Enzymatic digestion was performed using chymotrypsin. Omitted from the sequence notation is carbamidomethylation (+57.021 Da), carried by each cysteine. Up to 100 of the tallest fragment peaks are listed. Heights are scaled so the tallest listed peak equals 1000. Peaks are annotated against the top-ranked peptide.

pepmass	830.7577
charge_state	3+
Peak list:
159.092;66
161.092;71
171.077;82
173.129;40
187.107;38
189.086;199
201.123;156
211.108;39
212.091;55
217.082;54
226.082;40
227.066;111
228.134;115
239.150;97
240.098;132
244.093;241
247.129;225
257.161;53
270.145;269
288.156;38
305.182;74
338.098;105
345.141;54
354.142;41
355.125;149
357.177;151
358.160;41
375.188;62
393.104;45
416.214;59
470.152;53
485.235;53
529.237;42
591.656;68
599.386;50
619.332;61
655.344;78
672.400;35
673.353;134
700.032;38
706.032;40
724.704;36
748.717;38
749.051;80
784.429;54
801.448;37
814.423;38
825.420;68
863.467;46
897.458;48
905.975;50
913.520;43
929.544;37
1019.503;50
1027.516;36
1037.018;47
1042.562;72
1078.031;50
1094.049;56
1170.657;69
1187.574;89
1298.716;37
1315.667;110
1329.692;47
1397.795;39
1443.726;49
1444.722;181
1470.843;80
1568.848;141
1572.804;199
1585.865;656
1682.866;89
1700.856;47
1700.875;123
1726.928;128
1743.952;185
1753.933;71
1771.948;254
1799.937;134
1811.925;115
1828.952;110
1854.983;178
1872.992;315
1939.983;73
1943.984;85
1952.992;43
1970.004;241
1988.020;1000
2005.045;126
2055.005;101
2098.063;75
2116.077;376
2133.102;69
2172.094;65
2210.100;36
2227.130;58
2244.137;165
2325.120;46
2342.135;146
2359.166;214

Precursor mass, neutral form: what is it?
Subtract 1.00728 from the m/z and multiply the result by 3: 2489.251 Da.

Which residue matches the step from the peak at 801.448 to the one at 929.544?
Taking the difference yields 128.096, in agreement with lysine (K), residue mass 128.095.

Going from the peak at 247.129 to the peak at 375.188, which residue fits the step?
Here the gap is 128.059, a match for glutamine (Q) with its residue mass of 128.059.

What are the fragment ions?
159.092 is W immonium; 161.092 is a2; 171.077 is b2-H2O; 173.129 is internal TV-CO; 189.086 is b2; 201.123 is internal TV; 217.082 is internal TD; 228.134 is internal VQ; 244.093 is internal DQ; 247.129 is y2; 257.161 is internal QK; 270.145 is b3-H2O; 288.156 is b3; 345.141 is internal TDQ; 357.177 is y3-H2O; 358.160 is y3-NH3; 375.188 is y3; 416.214 is b4; 485.235 is y4-H2O; 655.344 is b6-H2O; 673.353 is b6; 801.448 is b7; 929.544 is b8; 1470.843 is b13; 1568.848 is b14-NH3; 1585.865 is b14; 1743.952 is a15; 1753.933 is b15-H2O; 1771.948 is b15; 1854.983 is b16-H2O; 1872.992 is b16; 1970.004 is b17-H2O; 1988.020 is b17; 2098.063 is b18-H2O; 2116.077 is b18; 2227.130 is b19-NH3; 2244.137 is b19; 2342.135 is b20-NH3; 2359.166 is b20

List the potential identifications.
* STVQKEKKKREGADWTDQQDL - secure

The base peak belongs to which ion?
m/z 1988.020 is identified as b17, representing the first 17 residues (STVQKEKKKREGADWTD), charge 1+.

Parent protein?
Probable methylcrotonoyl-CoA carboxylase beta chain, mitochondrial (mccc-2, P34385), residues 528 to 548.

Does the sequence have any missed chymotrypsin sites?
1, after W15.

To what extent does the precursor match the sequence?
We calculate m/z 830.7576, so the error is +0.1 ppm.